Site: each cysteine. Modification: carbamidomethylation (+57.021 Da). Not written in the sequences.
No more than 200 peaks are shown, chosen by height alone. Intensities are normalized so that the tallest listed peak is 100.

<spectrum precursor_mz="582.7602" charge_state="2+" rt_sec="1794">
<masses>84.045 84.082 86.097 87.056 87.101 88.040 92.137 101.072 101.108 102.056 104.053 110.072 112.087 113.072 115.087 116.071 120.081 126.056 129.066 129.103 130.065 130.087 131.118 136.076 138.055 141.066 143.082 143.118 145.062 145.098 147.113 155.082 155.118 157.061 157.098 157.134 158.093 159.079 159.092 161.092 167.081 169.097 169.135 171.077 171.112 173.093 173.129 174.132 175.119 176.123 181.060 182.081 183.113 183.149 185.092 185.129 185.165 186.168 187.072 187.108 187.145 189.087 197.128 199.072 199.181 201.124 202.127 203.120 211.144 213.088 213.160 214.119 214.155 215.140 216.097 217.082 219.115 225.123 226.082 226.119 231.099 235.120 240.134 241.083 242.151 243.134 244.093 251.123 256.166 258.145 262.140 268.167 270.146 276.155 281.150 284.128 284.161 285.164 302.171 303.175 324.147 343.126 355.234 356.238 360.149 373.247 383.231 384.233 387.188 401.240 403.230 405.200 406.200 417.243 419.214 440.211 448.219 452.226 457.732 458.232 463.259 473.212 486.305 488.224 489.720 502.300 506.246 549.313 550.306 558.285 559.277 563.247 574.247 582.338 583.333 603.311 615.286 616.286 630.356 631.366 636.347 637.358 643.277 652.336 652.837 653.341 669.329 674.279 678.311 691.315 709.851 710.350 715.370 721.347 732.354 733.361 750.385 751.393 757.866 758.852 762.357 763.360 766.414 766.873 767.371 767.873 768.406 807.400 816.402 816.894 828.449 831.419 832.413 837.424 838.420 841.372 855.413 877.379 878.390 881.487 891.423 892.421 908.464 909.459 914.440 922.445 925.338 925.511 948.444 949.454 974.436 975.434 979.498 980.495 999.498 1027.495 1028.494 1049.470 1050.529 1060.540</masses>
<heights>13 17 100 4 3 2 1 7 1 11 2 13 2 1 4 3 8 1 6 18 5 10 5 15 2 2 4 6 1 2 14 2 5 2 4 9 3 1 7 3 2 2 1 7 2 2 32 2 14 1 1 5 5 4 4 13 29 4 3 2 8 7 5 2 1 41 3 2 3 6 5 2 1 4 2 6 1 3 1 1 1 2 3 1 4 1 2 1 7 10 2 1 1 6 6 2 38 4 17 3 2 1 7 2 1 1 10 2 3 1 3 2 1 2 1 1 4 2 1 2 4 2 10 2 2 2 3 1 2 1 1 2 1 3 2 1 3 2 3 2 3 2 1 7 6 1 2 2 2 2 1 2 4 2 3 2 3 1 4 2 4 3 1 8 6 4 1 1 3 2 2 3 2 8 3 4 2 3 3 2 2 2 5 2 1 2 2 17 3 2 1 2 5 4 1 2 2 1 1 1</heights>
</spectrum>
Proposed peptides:
1. TDGSIQDWDK	good
PTMs: none | Theoretical neutral mass: 1163.5095 Da | Explained intensity: 26% | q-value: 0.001 | Order not fixed by the main ion series: T1-D2, S4-Q6
Identified fragments: 84.05 = imm Q-17, 84.08 = imm K-17, 86.10 = imm L/I, 87.10 = imm L/I isotope, 88.04 = imm D, 101.07 = imm Q, 101.11 = imm K, 129.10 = y1-18, 130.09 = y1-17, 147.11 = y1, 159.09 = imm W, 189.09 = a2, 199.07 = b2-18, 217.08 = b2, 240.13 = internal GSI-18, 258.15 = internal GSI, 262.14 = y2, 343.13 = b4-18, 448.22 = y3, 563.25 = y4, 574.25 = parent-17^2, 674.28 = y5-17, 891.42 = y7, 892.42 = y7 isotope, 948.44 = y8, 949.45 = y8 isotope

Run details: The proteins had been digested by trypsin. Precursors were fragmented using HCD.